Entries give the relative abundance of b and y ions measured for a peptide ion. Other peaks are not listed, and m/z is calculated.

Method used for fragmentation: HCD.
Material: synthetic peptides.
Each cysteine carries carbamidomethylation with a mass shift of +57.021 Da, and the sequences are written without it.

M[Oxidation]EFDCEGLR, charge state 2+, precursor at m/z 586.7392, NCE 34
175.119(22) (y1)
277.085(24) (b2)
288.203(4) (y2)
317.652(3) (y5^2+)
345.224(40) (y3)
424.154(13) (b3)
448.700(2) (y7^2+)
474.267(20) (y4)
539.181(2) (b4)
634.298(70) (y5)
749.325(83) (y6)
896.393(100) (y7)
1025.436(22) (y8)

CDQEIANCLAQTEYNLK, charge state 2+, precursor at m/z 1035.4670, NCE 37
147.113(16) (y1)
260.197(22) (y2)
276.065(58) (b2)
374.240(26) (y3)
404.123(100) (b3)
533.166(58) (b4)
537.303(38) (y4)
646.250(8) (b5)
666.346(14) (y5)
767.393(24) (y6)
895.452(10) (y7)
966.489(17) (y8)
1079.573(8) (y9)
1239.604(3) (y10)
1353.647(3) (y11)
1424.684(7) (y12)
1537.768(3) (y13)

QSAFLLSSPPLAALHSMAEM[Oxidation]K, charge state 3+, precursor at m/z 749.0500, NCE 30
147.113(5) (y1)
216.098(15) (b2)
287.135(17) (b3)
294.148(11) (y2)
434.203(6) (b4)
494.228(2) (y4)
547.287(2) (b5)
657.831(8) (y12^2+)
706.357(100) (y13^2+)
712.300(7) (y6)
749.873(20) (y14^2+)
793.389(18) (y15^2+)
849.359(13) (y7)
849.931(14) (y16^2+)
906.473(9) (y17^2+)
962.443(6) (y8)
980.008(2) (y18^2+)
1015.526(2) (y19^2+)
1033.480(10) (y9)
1104.518(7) (y10)
1217.602(5) (y11)
1314.654(11) (y12)
1411.707(10) (y13)

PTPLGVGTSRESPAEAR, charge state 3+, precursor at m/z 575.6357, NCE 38
175.119(16) (y1)
199.108(17) (b2)
246.156(45) (y2)
375.199(1) (y3)
458.236(1) (y8^2+)
501.752(2) (y9^2+)
543.289(7) (y5)
552.276(3) (y10^2+)
580.786(19) (y11^2+)
630.321(15) (y6)
658.831(97) (y13^2+)
715.373(56) (y14^2+)
759.363(5) (y7)
763.900(100) (y15^2+)
814.424(10) (y16^2+)
1160.565(1) (y11)

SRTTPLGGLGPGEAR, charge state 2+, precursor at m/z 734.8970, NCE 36
175.119(51) (y1)
244.140(16) (b2)
246.156(100) (y2)
345.188(5) (b3)
446.236(9) (b4)
529.273(11) (y5)
562.807(7) (y12^2+)
586.294(27) (y6)
656.373(6) (b6)
699.378(5) (y7)
713.394(82) (b7)
756.400(10) (y8)
770.416(9) (b8)
813.421(47) (y9)
883.500(19) (b9)
926.505(12) (y10)
940.521(25) (b10)
1023.558(88) (y11)
1094.595(8) (b12)
1124.606(17) (y12)
1223.638(55) (b13)
1225.654(27) (y13)
1294.675(9) (b14)

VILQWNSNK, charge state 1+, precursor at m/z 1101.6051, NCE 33
147.113(4) (y1)
213.160(67) (b2)
261.156(15) (y2)
326.244(32) (b3)
348.188(33) (y3)
454.302(37) (b4)
462.231(79) (y4)
640.382(24) (b5)
648.310(100) (y5)
754.425(11) (b6)
776.369(34) (y6)
841.457(8) (b7)
889.453(46) (y7)
955.500(3) (b8)
1002.537(5) (y8)

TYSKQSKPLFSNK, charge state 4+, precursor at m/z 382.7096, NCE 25
131.081(1) (y2^2+)
147.113(9) (y1)
174.598(2) (y3^2+)
240.626(1) (b4^2+)
248.132(3) (y4^2+)
261.156(7) (y2)
265.118(9) (b2)
345.194(2) (b9^3+)
348.188(32) (y3)
350.198(1) (y9^3+)
352.150(1) (b3)
353.200(36) (y6^2+)
392.896(6) (y10^3+)
417.248(2) (y7^2+)
421.907(95) (y11^3+)
460.764(7) (y8^2+)
476.261(100) (y12^3+)
480.245(1) (b4)
495.256(34) (y4)
517.287(6) (b9^2+)
524.793(14) (y9^2+)
588.840(10) (y10^2+)
608.340(9) (y5)
632.356(14) (y11^2+)
695.336(1) (b6)
705.393(35) (y6)
823.431(1) (b7)
833.488(1) (y7)
920.520(1) (y8)
1048.579(1) (y9)

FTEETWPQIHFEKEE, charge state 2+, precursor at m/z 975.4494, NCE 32
148.060(1) (y1)
249.123(16) (b2)
277.103(1) (y2)
378.166(9) (b3)
405.198(17) (y3)
507.209(10) (b4)
534.241(10) (y4)
578.785(6) (y9^2+)
608.256(11) (b5)
671.825(3) (y10^2+)
681.309(12) (y5)
786.870(1) (y12^2+)
794.336(5) (b6)
818.368(36) (y6)
851.391(3) (y13^2+)
901.915(3) (y14^2+)
901.923(3) (b14^2+)
931.452(10) (y7)
1059.510(4) (y8)
1156.563(100) (y9)
1269.590(3) (b10)
1342.643(19) (y10)
1416.658(1) (b11)
1443.690(10) (y11)
1545.701(2) (b12)
1572.733(2) (y12)
1701.776(1) (y13)

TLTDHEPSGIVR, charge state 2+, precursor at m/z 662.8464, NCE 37
175.119(13) (y1)
215.139(15) (b2)
274.187(2) (y2)
314.692(1) (y6^2+)
316.187(1) (b3)
387.271(1) (y3)
431.214(1) (b4)
444.293(2) (y4)
447.743(10) (y8^2+)
505.257(3) (y9^2+)
531.325(3) (y5)
555.781(8) (y10^2+)
568.273(7) (b5)
612.323(3) (y11^2+)
628.378(100) (y6)
697.315(7) (b6)
757.420(24) (y7)
794.368(1) (b7)
894.479(18) (y8)
938.421(1) (b9)
1009.506(7) (y9)
1051.505(1) (b10)
1110.554(11) (y10)
1150.574(1) (b11)
1223.638(1) (y11)

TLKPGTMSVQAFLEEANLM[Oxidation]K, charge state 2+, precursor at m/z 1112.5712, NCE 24
294.148(8) (y2)
343.234(6) (b3)
521.275(5) (y4)
592.312(7) (y5)
721.355(7) (y6)
729.396(7) (b7)
850.398(5) (y7)
909.459(18) (b17^2+)
941.458(100) (y17^2+)
963.482(8) (y8)
966.001(9) (b18^2+)
1005.505(61) (y18^2+)
1114.593(5) (b11)
1181.587(6) (y10)
1309.646(7) (y11)
1495.746(10) (y13)
1503.788(4) (b14)
1626.787(4) (y14)
1632.830(5) (b15)
1784.856(4) (y16)
1817.910(11) (b17)
1881.908(36) (y17)

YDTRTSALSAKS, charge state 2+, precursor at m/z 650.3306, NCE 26
234.145(19) (y2)
279.098(2) (b2)
305.182(6) (y3)
392.214(8) (y4)
398.185(1) (b7^2+)
454.727(1) (b8^2+)
498.243(4) (b9^2+)
505.298(2) (y5)
511.285(100) (y10^2+)
533.762(1) (b10^2+)
536.246(2) (b4)
568.799(1) (y11^2+)
576.335(1) (y6)
597.809(14) (b11^2+)
637.294(1) (b5)
724.326(2) (b6)
764.415(1) (y8)
795.363(7) (b7)
908.447(27) (b8)
995.479(27) (b9)
1066.516(92) (b10)

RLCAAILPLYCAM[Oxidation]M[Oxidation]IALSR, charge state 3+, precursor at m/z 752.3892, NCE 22
175.119(8) (y1)
262.151(48) (y2)
375.235(33) (y3)
399.736(23) (b7^2+)
427.217(8) (y7^2+)
446.272(39) (y4)
448.263(43) (b8^2+)
462.736(10) (y8^2+)
504.805(10) (b9^2+)
542.751(33) (y9^2+)
559.356(10) (y5)
586.336(19) (b10^2+)
624.283(36) (y10^2+)
666.352(13) (b11^2+)
685.381(45) (b6)
706.392(15) (y6)
729.351(95) (y12^2+)
785.893(17) (y13^2+)
798.465(100) (b7)
848.906(20) (b14^2+)
853.427(17) (y7)
905.448(15) (b15^2+)
924.464(29) (y8)
940.966(27) (b16^2+)
997.508(15) (b17^2+)
1008.602(40) (b9)
1084.495(39) (y9)
1171.666(20) (b10)
1457.695(14) (y12)